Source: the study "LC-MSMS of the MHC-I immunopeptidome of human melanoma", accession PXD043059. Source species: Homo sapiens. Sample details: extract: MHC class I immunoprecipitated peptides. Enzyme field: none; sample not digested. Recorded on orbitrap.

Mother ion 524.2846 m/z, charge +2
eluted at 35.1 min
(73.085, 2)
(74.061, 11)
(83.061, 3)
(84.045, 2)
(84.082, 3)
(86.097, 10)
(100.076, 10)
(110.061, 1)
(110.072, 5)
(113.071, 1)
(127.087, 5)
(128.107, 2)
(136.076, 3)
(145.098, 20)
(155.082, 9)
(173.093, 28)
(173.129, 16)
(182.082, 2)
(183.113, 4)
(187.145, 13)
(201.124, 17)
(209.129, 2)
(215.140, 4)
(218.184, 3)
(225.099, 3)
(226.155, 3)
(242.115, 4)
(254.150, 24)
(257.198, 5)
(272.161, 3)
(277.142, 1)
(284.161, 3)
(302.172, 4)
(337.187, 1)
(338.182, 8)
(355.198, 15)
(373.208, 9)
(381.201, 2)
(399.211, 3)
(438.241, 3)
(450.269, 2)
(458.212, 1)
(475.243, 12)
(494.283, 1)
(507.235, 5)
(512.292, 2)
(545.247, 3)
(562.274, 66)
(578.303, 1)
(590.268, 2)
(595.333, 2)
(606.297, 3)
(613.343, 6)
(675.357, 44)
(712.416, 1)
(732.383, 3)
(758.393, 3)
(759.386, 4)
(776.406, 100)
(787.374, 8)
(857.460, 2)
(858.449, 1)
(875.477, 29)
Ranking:
1. ATVTISHRY - 99%
Elemental formula: C46H74N14O14
Calculated mass: 1046.5509 Da
Error: +3.6 ppm
Intensity explained: 85%
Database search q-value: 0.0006
Protein: Bifunctional methylenetetrahydrofolate dehydrogenase/cyclohydrolase, mitochondrial (MTHFD2, P13995)
Organism: Homo sapiens
Precursor neutral mass: 1046.555 Da
Order taken from the database: A1-T2
Assigned peaks: Imm-T = 74.061, Imm-L/I = 86.097, Imm-H = 110.072, Imm-Y = 136.076, a2+ = 145.098, b2-H2O+ = 155.082, b2+ = 173.093, TV-CO internal = 173.129, y1+ = 182.082, TV-H2O internal = 183.113, TI-CO internal = 187.145, TV internal = 201.124, TI internal = 215.140, SH internal = 225.099, b3-H2O+ = 254.150, b3+ = 272.161, TVT-H2O internal = 284.161, TVT internal = 302.172, y2+ = 338.182, b4-H2O+ = 355.198, b4+ = 373.208, SHR internal = 381.201, y7++ = 438.241, y3-NH3+ = 458.212, y3+ = 475.243, ISHR internal = 494.283, y4-NH3+ = 545.247, y4+ = 562.274, y5+ = 675.357, y6-H2O+ = 758.393, y6-NH3+ = 759.386, y6+ = 776.406, y7-H2O+ = 857.460, y7-NH3+ = 858.449, y7+ = 875.477